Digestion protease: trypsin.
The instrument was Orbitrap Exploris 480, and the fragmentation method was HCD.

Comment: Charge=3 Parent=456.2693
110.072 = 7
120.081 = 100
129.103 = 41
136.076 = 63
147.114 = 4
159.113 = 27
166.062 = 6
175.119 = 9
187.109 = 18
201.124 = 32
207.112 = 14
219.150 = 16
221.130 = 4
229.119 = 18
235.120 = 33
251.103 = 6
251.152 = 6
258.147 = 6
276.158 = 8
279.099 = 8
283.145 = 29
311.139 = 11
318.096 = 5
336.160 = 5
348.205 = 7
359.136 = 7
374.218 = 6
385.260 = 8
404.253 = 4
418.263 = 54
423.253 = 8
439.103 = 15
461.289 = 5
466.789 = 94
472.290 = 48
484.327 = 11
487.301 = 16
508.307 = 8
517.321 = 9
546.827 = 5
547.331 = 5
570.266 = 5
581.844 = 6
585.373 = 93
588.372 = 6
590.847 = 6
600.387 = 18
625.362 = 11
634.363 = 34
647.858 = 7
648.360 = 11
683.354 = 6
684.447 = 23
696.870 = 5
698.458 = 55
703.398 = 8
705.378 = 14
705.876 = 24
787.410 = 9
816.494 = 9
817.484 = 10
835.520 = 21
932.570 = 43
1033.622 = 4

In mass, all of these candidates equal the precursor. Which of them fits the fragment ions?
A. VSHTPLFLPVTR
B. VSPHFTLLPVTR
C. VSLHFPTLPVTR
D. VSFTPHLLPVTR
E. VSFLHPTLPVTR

D, VSFTPHLLPVTR. The number of matched b and y ions is 6 for A, 7 for B, 6 for C, 12 for D and 8 for E.

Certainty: secure, 99%
Peak identities: immonium H at 110.07; immonium F at 120.08; a2+ at 159.11; y1+ at 175.12; b2+ at 187.11; int. VT at 201.12; int. PH at 235.12; int. HL at 251.15; int. PHL at 348.21; y7++ at 418.26; int. PHLL at 461.29; y8++ at 466.79; y4+ at 472.29; y9-H2O++ at 508.31; y10-H2O++ at 581.84; y5+ at 585.37; y10++ at 590.85; y11-H2O++ at 625.36; y11++ at 634.36; y6+ at 698.46; y7+ at 835.52; y8+ at 932.57; y9+ at 1033.62